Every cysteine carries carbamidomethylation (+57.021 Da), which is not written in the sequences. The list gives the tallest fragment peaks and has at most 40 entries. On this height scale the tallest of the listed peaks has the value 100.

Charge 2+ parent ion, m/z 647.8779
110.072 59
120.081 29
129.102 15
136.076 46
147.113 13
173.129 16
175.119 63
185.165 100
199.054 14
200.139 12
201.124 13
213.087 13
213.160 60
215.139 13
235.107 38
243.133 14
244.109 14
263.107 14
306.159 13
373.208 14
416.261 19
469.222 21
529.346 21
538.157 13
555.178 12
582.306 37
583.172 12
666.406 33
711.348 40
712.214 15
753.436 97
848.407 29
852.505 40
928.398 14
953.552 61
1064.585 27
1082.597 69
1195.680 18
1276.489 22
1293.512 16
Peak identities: 175.12 y1 +R; 416.26 y3 +LQ; 529.35 y4 +L; 666.41 y5 +H; 753.44 y6 +S; 852.51 y7 +V; 953.55 y8 +T; 1082.60 y9 +E; 1195.68 y10 +L; 213.16 b2 +VL; 1064.59 y9-18; 185.17 a2; 173.13 int. TV-28; 201.12 int. TV; 215.14 int. LE-28; 243.13 int. LE; 110.07 H immonium
Assignment: VLETVSHLLQR - 0.99
Modified residues: none
Calculated mass: 1293.7405 Da
Intensity explained: 61%
Cleavages seen: 9 of 10
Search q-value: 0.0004
Source protein: ER membrane protein complex subunit 8/9 homolog (LOC118272549, A0A2H1VL28)
Neutral mass: 1293.741 Da
Cleavage: one end was not made by the enzyme

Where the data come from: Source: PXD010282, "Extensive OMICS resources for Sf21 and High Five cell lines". Species in the dataset: Spodoptera frugiperda and Trichoplusia ni. Sample details: strain: Sf21; material: cells; extract: tryptic peptides, high pH reversed-phase prefractionated; method: MaxQuant Andromeda peak list, HCD FTMS. Enzymatic digestion was performed using trypsin. Peaks come from MaxQuant's processed lists, in which most multiply charged fragments are given as 1+.